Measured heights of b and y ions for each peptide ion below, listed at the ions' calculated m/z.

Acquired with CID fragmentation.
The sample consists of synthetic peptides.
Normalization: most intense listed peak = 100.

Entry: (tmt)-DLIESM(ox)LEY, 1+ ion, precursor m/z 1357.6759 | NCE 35
m/z 458.281 I 10 (b2)
m/z 571.243 I 22 (y4)
m/z 700.408 I 42 (b4)
m/z 787.440 I 25 (b5)
m/z 934.475 I 26 (b6)
m/z 1013.486 I 2 (y8)
m/z 1047.559 I 41 (b7)
m/z 1176.602 I 100 (b8)

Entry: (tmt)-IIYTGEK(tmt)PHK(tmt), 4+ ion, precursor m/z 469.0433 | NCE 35
m/z 257.171 I 33 (y2++)
m/z 305.697 I 31 (y3++)
m/z 323.220 I 23 (y4+++)
m/z 343.254 I 5 (b1)
m/z 366.234 I 6 (y5+++)
m/z 376.276 I 38 (y1)
m/z 385.241 I 8 (y6+++)
m/z 418.924 I 9 (y7+++)
m/z 456.338 I 32 (b2)
m/z 473.278 I 2 (y8+++)
m/z 484.326 I 16 (y4++)
m/z 499.966 I 14 (b9+++)
m/z 510.973 I 7 (y9+++)
m/z 513.335 I 20 (y2)
m/z 548.848 I 18 (y5++)
m/z 577.358 I 38 (y6++)
m/z 610.387 I 31 (y3)
m/z 619.402 I 25 (b3)
m/z 627.882 I 19 (y7++)
m/z 632.389 I 100 (b7++)
m/z 680.916 I 2 (b8++)
m/z 709.414 I 5 (y8++)
m/z 720.449 I 6 (b4)
m/z 765.956 I 2 (y9++)
m/z 777.471 I 6 (b5)
m/z 906.513 I 9 (b6)

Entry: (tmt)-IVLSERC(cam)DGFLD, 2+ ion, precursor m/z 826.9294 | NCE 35
m/z 343.254 I 12 (b1)
m/z 441.692 I 1 (y7++)
m/z 442.323 I 10 (b2)
m/z 464.295 I 4 (b6++)
m/z 544.310 I 3 (b7++)
m/z 555.407 I 11 (b3)
m/z 566.246 I 7 (y5)
m/z 601.824 I 100 (b8++)
m/z 630.334 I 9 (b9++)
m/z 642.439 I 5 (b4)
m/z 655.806 I 1 (y11++)
m/z 703.869 I 54 (b10++)
m/z 726.276 I 3 (y6)
m/z 760.411 I 81 (b11++)
m/z 771.481 I 15 (b5)
m/z 882.377 I 9 (y7)
m/z 927.582 I 2 (b6)
m/z 1011.420 I 3 (y8)
m/z 1098.452 I 10 (y9)
m/z 1202.640 I 1 (b8)
m/z 1211.536 I 11 (y10)
m/z 1259.661 I 1 (b9)
m/z 1310.604 I 19 (y11)
m/z 1406.730 I 5 (b10)

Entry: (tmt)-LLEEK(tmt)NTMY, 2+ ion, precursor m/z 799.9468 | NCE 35
m/z 343.254 I 20 (b1)
m/z 443.239 I 1 (y5++)
m/z 456.338 I 14 (b2)
m/z 507.760 I 2 (y6++)
m/z 528.212 I 1 (y4)
m/z 536.344 I 12 (b5++)
m/z 572.281 I 2 (y7++)
m/z 585.381 I 19 (b3)
m/z 593.366 I 27 (b6++)
m/z 628.823 I 2 (y8++)
m/z 643.890 I 74 (b7++)
m/z 709.410 I 100 (b8++)
m/z 714.424 I 23 (b4)
m/z 885.470 I 20 (y5)
m/z 1014.513 I 24 (y6)
m/z 1071.681 I 2 (b5)
m/z 1143.555 I 19 (y7)
m/z 1185.724 I 2 (b6)
m/z 1256.639 I 27 (y8)

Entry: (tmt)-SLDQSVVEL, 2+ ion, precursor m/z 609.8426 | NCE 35
m/z 261.145 I 21 (y2)
m/z 360.213 I 32 (y3)
m/z 430.286 I 38 (b2)
m/z 459.281 I 3 (y4)
m/z 546.313 I 12 (y5)
m/z 673.372 I 9 (b4)
m/z 674.372 I 3 (y6)
m/z 760.404 I 6 (b5)
m/z 859.472 I 100 (b6)
m/z 958.541 I 94 (b7)
m/z 1087.583 I 6 (b8)

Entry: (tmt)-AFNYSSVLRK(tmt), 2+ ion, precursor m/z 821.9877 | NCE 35
m/z 301.207 I 29 (b1)
m/z 376.276 I 83 (y1)
m/z 416.284 I 3 (y5++)
m/z 448.276 I 26 (b2)
m/z 459.800 I 3 (y6++)
m/z 532.377 I 11 (y2)
m/z 541.332 I 9 (y7++)
m/z 562.319 I 71 (b3)
m/z 598.353 I 9 (y8++)
m/z 634.353 I 34 (b9++)
m/z 645.461 I 14 (y3)
m/z 671.888 I 29 (y9++)
m/z 725.382 I 34 (b4)
m/z 744.529 I 51 (y4)
m/z 812.414 I 100 (b5)
m/z 831.561 I 11 (y5)
m/z 899.446 I 14 (b6)
m/z 918.593 I 40 (y6)
m/z 998.514 I 20 (b7)
m/z 1081.657 I 54 (y7)
m/z 1111.599 I 23 (b8)
m/z 1195.700 I 43 (y8)
m/z 1267.700 I 49 (b9)
m/z 1342.768 I 43 (y9)

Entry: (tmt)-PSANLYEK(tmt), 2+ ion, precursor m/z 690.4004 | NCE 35
m/z 376.276 I 79 (y1)
m/z 414.255 I 21 (b2)
m/z 448.258 I 2 (y5++)
m/z 485.292 I 20 (b3)
m/z 505.318 I 31 (y2)
m/z 599.335 I 64 (b4)
m/z 668.382 I 100 (y3)
m/z 712.419 I 30 (b5)
m/z 781.466 I 47 (y4)
m/z 875.482 I 35 (b6)
m/z 895.509 I 46 (y5)
m/z 966.546 I 20 (y6)
m/z 1004.525 I 52 (b7)
m/z 1053.578 I 15 (y7)

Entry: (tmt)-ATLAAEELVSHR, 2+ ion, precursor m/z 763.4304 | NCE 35
m/z 301.207 I 42 (b1)
m/z 312.178 I 8 (y2)
m/z 399.210 I 20 (y3)
m/z 402.255 I 50 (b2)
m/z 470.746 I 2 (y8++)
m/z 498.278 I 14 (y4)
m/z 515.339 I 63 (b3)
m/z 562.807 I 2 (y10++)
m/z 586.376 I 80 (b4)
m/z 611.362 I 87 (y5)
m/z 613.330 I 4 (y11++)
m/z 657.413 I 55 (b5)
m/z 676.375 I 10 (b11++)
m/z 740.405 I 80 (y6)
m/z 786.456 I 65 (b6)
m/z 869.448 I 36 (y7)
m/z 915.498 I 100 (b7)
m/z 940.485 I 80 (y8)
m/z 1011.522 I 99 (y9)
m/z 1028.583 I 69 (b8)
m/z 1124.606 I 50 (y10)
m/z 1127.651 I 66 (b9)
m/z 1214.683 I 29 (b10)
m/z 1225.654 I 72 (y11)
m/z 1351.742 I 14 (b11)

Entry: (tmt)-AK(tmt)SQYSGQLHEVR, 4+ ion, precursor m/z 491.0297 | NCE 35
m/z 175.119 I 16 (y1)
m/z 261.149 I 24 (y6+++)
m/z 270.648 I 29 (y4++)
m/z 274.187 I 35 (y2)
m/z 301.207 I 2 (b1)
m/z 327.190 I 14 (y5++)
m/z 329.736 I 6 (b2++)
m/z 363.521 I 6 (y9+++)
m/z 373.252 I 10 (b3++)
m/z 391.219 I 8 (y6++)
m/z 403.230 I 39 (y3)
m/z 406.207 I 4 (y10+++)
m/z 419.730 I 33 (y7++)
m/z 435.218 I 10 (y11+++)
m/z 437.282 I 59 (b4++)
m/z 463.246 I 18 (y8++)
m/z 518.813 I 31 (b5++)
m/z 520.296 I 33 (b10+++)
m/z 540.289 I 67 (y4)
m/z 544.778 I 10 (y9++)
m/z 554.304 I 18 (y12+++)
m/z 562.329 I 43 (b6++)
m/z 563.310 I 71 (b11+++)
m/z 590.840 I 65 (b7++)
m/z 596.333 I 41 (b12+++)
m/z 608.807 I 14 (y10++)
m/z 652.323 I 8 (y11++)
m/z 653.373 I 33 (y5)
m/z 654.869 I 100 (b8++)
m/z 658.465 I 14 (b2)
m/z 711.411 I 53 (b9++)
m/z 745.497 I 2 (b3)
m/z 779.941 I 2 (b10++)
m/z 781.432 I 4 (y6)
m/z 838.453 I 4 (y7)
m/z 925.485 I 2 (y8)

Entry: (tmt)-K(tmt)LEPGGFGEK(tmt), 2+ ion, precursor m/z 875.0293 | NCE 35
m/z 376.276 I 17 (y1)
m/z 505.318 I 3 (y2)
m/z 562.340 I 10 (y3)
m/z 587.428 I 33 (b1)
m/z 594.363 I 1 (b7++)
m/z 687.395 I 5 (b9++)
m/z 700.512 I 17 (b2)
m/z 709.408 I 5 (y4)
m/z 766.430 I 8 (y5)
m/z 823.451 I 5 (y6)
m/z 829.555 I 84 (b3)
m/z 920.504 I 100 (y7)
m/z 926.608 I 1 (b4)
m/z 983.629 I 3 (b5)
m/z 1040.651 I 5 (b6)
m/z 1049.547 I 11 (y8)
m/z 1162.631 I 22 (y9)
m/z 1187.719 I 7 (b7)
m/z 1244.740 I 3 (b8)
m/z 1373.783 I 17 (b9)

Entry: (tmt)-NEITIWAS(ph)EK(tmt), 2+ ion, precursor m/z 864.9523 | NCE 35
m/z 344.213 I 13 (b1)
m/z 376.276 I 49 (y1)
m/z 473.256 I 56 (b2)
m/z 505.318 I 46 (y2)
m/z 521.762 I 1 (y6++)
m/z 572.286 I 3 (y7++)
m/z 586.340 I 39 (b3)
m/z 628.828 I 4 (y8++)
m/z 672.317 I 9 (y3)
m/z 687.387 I 32 (b4)
m/z 693.349 I 9 (y9++)
m/z 743.354 I 7 (y4)
m/z 800.472 I 100 (b5)
m/z 929.433 I 28 (y5)
m/z 986.551 I 42 (b6)
m/z 1042.517 I 9 (y6)
m/z 1057.588 I 21 (b7)
m/z 1143.565 I 13 (y7)
m/z 1224.586 I 1 (b8)
m/z 1256.649 I 23 (y8)
m/z 1353.629 I 7 (b9)
m/z 1385.692 I 4 (y9)

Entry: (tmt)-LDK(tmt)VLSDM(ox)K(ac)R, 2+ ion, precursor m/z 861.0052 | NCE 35
m/z 343.254 I 5 (b1)
m/z 345.224 I 3 (y2)
m/z 458.281 I 29 (b2)
m/z 492.260 I 33 (y3)
m/z 514.349 I 1 (b5++)
m/z 607.287 I 3 (y4)
m/z 615.379 I 10 (b7++)
m/z 632.368 I 57 (y8++)
m/z 688.897 I 1 (b8++)
m/z 689.882 I 7 (y9++)
m/z 694.319 I 8 (y5)
m/z 773.949 I 8 (b9++)
m/z 807.403 I 10 (y6)
m/z 815.539 I 12 (b3)
m/z 906.471 I 5 (y7)
m/z 914.608 I 9 (b4)
m/z 1027.692 I 15 (b5)
m/z 1114.724 I 5 (b6)
m/z 1229.751 I 100 (b7)
m/z 1263.729 I 18 (y8)
m/z 1376.786 I 1 (b8)
m/z 1378.756 I 3 (y9)
m/z 1546.891 I 6 (b9)

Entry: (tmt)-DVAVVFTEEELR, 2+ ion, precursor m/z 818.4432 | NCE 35
m/z 288.203 I 38 (y2)
m/z 345.197 I 63 (b1)
m/z 417.246 I 21 (y3)
m/z 444.266 I 40 (b2)
m/z 511.761 I 1 (y8++)
m/z 515.303 I 81 (b3)
m/z 546.288 I 41 (y4)
m/z 596.814 I 3 (y10++)
m/z 614.371 I 100 (b4)
m/z 675.331 I 9 (y5)
m/z 713.440 I 99 (b5)
m/z 776.378 I 24 (y6)
m/z 860.508 I 37 (b6)
m/z 923.447 I 67 (y7)
m/z 961.556 I 19 (b7)
m/z 1022.515 I 81 (y8)
m/z 1090.598 I 24 (b8)
m/z 1121.584 I 47 (y9)
m/z 1192.621 I 69 (y10)
m/z 1219.641 I 22 (b9)
m/z 1291.689 I 43 (y11)
m/z 1348.683 I 49 (b10)
m/z 1461.767 I 10 (b11)

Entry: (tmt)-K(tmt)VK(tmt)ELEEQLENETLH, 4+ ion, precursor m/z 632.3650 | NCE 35
m/z 269.161 I 4 (y2)
m/z 370.208 I 4 (y3)
m/z 391.604 I 12 (b4+++)
m/z 428.214 I 4 (y7++)
m/z 429.299 I 6 (b5+++)
m/z 472.313 I 17 (b6+++)
m/z 515.327 I 23 (b7+++)
m/z 522.381 I 2 (b3++)
m/z 556.765 I 6 (y9++)
m/z 558.013 I 73 (b8+++)
m/z 587.428 I 13 (b1)
m/z 595.708 I 46 (b9+++)
m/z 613.294 I 17 (y5)
m/z 614.321 I 8 (y13+++)
m/z 621.286 I 8 (y10++)
m/z 638.722 I 23 (b10+++)
m/z 643.444 I 6 (b5++)
m/z 676.736 I 42 (b11+++)
m/z 677.828 I 2 (y11++)
m/z 686.497 I 2 (b2)
m/z 707.965 I 15 (b6++)
m/z 719.751 I 100 (b12+++)
m/z 742.337 I 10 (y6)
m/z 753.433 I 81 (b13+++)
m/z 772.487 I 17 (b7++)
m/z 791.128 I 63 (b14+++)
m/z 836.516 I 35 (b8++)
m/z 855.421 I 8 (y7)
m/z 893.058 I 23 (b9++)
m/z 957.579 I 33 (b10++)
m/z 970.512 I 2 (y14++)
m/z 1014.601 I 10 (b11++)
m/z 1079.122 I 10 (b12++)
m/z 1112.522 I 4 (y9)
m/z 1129.646 I 8 (b13++)